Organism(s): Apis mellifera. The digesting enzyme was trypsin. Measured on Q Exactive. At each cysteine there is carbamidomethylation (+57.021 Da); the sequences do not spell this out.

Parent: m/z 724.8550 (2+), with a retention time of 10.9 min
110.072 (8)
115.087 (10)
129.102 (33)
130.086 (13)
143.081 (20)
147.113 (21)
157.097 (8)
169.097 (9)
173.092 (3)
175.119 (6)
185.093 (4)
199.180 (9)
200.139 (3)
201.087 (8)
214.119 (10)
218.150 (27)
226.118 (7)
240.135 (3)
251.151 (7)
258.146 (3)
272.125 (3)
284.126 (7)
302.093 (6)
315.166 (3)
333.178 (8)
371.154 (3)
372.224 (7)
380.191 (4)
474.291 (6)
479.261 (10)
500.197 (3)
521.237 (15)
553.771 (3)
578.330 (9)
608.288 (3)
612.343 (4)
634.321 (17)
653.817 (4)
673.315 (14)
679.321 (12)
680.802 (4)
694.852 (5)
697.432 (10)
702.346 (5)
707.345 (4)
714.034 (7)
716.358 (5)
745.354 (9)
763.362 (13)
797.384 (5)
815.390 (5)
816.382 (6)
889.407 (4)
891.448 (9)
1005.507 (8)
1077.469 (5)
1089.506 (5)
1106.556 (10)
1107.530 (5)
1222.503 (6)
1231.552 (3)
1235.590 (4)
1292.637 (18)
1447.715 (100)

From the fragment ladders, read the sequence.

The precursor ion at m/z 724.8550 carries charge 2+, so its neutral mass is 1447.695 Da.

Beginning at water plus a proton (19.018), read the y ions from the C-terminus:
y1 147.113: +128.095 = K
y2 218.150: +71.037 = A
y3 333.178: +115.028 = D
y5 521.237: +188.059 = a mass that would fit G + M
y6 634.321: +113.084 = L/I
y7 763.362: +129.041 = E
y8 891.448: +128.086 = K
y9 1005.507: +114.059 = N
y10 1106.556: +101.049 = T
y11 1235.590: +129.034 = E
Between the last y ion and the whole peptide (MH+): 213.11 = a mass that would fit G + R, or N + V

Starting from a proton (1.007), the b series reads from the N-terminus:
b2 143.081: +142.074 = possibly A + A
b3 214.119: +71.038 = A
b(n) 815.390: +601.271 = a gap, not read here
b(n) 1231.552: +416.162 = a gap, not read here
Last b ion to whole peptide (MH+, less water): 199.14 = a mass that would fit A + K

Putting the steps together: (142.074 Da)AETNKEL(188.059 Da)DAK. This is not a full sequence. L is written for L/I.

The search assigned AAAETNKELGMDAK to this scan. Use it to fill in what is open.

AA weighs 142.074, for the gap of 142.074.
GM weighs 188.062, for the gap of 188.059.
Calculated mass 1447.698 Da; observed 1447.695 Da.

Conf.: 0.99
Marked peaks: 129.102 y1-18 | 218.150 y2 | 147.113 y1 | 143.081 b2 | 634.321 y6 | 521.237 y5 | 130.086 y1-17 | 763.362 y7 | 115.087 a2 | 1106.556 y10 | 214.119 b3 | 891.448 y8 | 745.354 y7-18 | 333.178 y3 | 1005.507 y9 | 1089.506 y10-17 | 797.384 b8-18 | 815.390 b8 | 653.817 y12^2 | 1235.590 y11 | 553.771 y10^2 | 315.166 y3-18 | 1231.552 b12 | 200.139 y2-18 | 272.125 int. AAE
Apparently also in the isolation window: SPADEMHAASSSEK (2+), giving 185.093 b2 | 371.154 b4 | 500.197 b5 | 608.288 y6 | 679.321 y7 | 816.382 y8